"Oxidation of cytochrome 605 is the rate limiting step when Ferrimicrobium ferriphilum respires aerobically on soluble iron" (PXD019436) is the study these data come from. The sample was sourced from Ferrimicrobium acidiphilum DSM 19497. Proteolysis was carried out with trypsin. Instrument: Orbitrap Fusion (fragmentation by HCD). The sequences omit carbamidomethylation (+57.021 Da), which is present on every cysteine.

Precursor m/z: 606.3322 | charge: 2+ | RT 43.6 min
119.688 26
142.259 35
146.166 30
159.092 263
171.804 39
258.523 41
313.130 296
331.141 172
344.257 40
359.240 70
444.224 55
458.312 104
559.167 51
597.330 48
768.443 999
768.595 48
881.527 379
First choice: GSWLYFVALR
Conf.: 90%
Modifications: none
Formula: C60H86N14O13
Intensity explained: 88%
Backbone bonds with an ion: 4 of 9
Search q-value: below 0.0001
Observed mass: 1210.650 Da
Residues the ladder does not order: G1-W3, Y5-F6, A8-R10
Fragment assignments: 359.240 is y3, 458.312 is y4, 768.443 is y6, 881.527 is y7, 331.141 is b3, 444.224 is b4, 313.130 is b3-H2O, 597.330 is parent-H2O^2, 159.092 is W immonium